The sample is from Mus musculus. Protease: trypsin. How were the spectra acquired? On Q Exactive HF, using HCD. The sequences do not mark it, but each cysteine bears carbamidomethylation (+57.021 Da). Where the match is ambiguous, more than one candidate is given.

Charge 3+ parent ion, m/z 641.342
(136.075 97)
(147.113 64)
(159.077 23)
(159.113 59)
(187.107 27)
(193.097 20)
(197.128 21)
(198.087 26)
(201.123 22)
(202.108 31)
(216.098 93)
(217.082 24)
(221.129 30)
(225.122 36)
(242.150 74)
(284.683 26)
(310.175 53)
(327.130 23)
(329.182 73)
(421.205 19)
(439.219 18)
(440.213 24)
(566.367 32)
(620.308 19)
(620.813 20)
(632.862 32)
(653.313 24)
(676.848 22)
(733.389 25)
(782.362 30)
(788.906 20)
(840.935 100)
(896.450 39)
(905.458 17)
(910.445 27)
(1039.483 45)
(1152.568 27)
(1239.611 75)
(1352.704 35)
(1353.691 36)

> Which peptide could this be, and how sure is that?
LQSQLLSIEKEVDEYK
Certainty: firm

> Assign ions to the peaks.
immonium Y = 136.075 | y1 = 147.113 | internal QS-H2O = 198.087 | internal LS = 201.123 | internal QS = 216.098 | b2-NH3 = 225.122 | b2 = 242.150 | y2 = 310.175 | b3 = 329.182 | y3-H2O = 421.205 | y3 = 439.219 | b4-NH3 = 440.213 | y10²⁺ = 620.308 | y10²⁺ iso1 = 620.813 | y5 = 653.313 | y11²⁺ = 676.848 | y12²⁺ = 733.389 | y6 = 782.362 | y13-NH3²⁺ = 788.906 | y14²⁺ = 840.935 | y15-NH3²⁺ = 896.450 | y7 = 910.445 | y8 = 1039.483 | y9 = 1152.568 | y10 = 1239.611 | y11 = 1352.704

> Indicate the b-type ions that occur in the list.
b2 and b3.